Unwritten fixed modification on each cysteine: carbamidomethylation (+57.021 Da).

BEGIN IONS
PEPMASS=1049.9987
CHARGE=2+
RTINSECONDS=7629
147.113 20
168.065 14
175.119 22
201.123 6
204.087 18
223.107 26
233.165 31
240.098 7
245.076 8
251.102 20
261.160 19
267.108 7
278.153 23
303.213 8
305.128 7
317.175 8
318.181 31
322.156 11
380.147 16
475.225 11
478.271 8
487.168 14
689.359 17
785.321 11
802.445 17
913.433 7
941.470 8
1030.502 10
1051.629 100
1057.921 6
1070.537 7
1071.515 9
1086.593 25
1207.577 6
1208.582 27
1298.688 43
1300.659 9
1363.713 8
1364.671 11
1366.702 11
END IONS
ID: FLGMESAGVHETTFNSIMK, probability 0.90
Modified residues: none
Elemental formula: C92H143N23O29S2
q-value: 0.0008
Observed mass: 2097.983 Da
Termini: one end was not made by the enzyme
Stretches of unproven order: F1-L2, M4-V9, H10-E11, T12-N15, S16-I17
Explained peaks:
* 147.113 = y1
* 278.153 = y2
* 478.271 = y4
* 941.470 = y8
* 1207.577 = y10
* 261.160 = b2
* 318.181 = b3
* 233.165 = a2

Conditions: The sample originates from Schistosoma mansoni. Experimental condition: material: male posterior third (back end); time: adult, 45 days after mouse infection; sex: male. Enzymatic digestion was performed using trypsin.